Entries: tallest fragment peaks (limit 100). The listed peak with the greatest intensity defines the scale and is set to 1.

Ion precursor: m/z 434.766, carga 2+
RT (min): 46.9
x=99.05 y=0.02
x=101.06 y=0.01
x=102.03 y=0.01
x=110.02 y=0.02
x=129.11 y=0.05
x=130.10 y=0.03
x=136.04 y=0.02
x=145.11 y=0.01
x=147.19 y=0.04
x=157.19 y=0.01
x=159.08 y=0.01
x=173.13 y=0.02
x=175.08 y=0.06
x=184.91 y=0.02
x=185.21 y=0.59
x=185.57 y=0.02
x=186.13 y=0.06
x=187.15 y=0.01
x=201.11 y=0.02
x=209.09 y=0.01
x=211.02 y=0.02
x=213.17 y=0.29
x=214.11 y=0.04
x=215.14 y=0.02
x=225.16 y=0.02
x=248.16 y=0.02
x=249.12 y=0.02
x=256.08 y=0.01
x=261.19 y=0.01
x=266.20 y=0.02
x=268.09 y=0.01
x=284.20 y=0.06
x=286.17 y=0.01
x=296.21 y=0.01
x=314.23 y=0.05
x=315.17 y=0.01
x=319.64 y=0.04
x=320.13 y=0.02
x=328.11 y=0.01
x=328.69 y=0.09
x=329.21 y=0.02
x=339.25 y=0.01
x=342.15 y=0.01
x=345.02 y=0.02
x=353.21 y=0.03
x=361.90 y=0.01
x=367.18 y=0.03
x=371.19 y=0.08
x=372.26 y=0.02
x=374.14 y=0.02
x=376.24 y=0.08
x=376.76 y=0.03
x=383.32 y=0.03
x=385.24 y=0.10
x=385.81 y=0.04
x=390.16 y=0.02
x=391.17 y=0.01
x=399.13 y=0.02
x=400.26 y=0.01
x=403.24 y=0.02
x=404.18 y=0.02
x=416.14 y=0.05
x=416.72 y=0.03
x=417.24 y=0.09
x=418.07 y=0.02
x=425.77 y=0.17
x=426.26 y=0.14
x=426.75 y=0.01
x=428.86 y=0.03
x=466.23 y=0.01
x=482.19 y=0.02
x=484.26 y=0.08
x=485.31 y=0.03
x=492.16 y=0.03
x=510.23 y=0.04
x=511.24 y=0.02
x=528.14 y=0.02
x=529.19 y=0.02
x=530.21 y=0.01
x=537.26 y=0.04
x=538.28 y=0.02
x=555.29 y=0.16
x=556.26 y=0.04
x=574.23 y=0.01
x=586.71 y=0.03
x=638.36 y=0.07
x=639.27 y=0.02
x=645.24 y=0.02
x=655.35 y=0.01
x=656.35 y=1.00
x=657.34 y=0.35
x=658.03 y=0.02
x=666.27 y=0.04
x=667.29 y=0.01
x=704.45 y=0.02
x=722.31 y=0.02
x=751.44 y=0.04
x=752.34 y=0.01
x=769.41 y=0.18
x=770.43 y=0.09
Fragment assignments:
y1 +K	147.19
y2 +H	284.20
y3 +S	371.19
y4 +L	484.26
y5 +A	555.29
y6 +T	656.35
y6++	328.69
y7 +L	769.41
b2 +VL	213.17
b3 +T	314.23
b4 +A	385.24
y1-H2O	129.11
y2-H2O	266.20
y3-H2O	353.21
y5-H2O	537.26
y6-H2O	638.36
y7-H2O	751.44
b4-H2O	367.18
a2	185.21
p-H2O++	425.77
y3 isotope	372.26
y4 isotope	485.31
y5 isotope	556.26
y6 isotope	657.34
y7-H2O isotope	752.34
y7 isotope	770.43
Suggested sequence: VLTALSHK
Chance of being right: 99%
PTMs: none
Chemical formula: C39H69N11O11
Protein: SH2 domain-containing protein 3C (Sh2d3c, Q9QZS8)
Location: 837-844

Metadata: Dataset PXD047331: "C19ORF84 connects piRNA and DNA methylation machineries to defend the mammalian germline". The material is from Mus musculus. Proteolysis: trypsin. Instrument: Orbitrap Fusion Lumos (fragmentation by HCD). Low-resolution MS/MS; allow 0.5 m/z on fragment masses.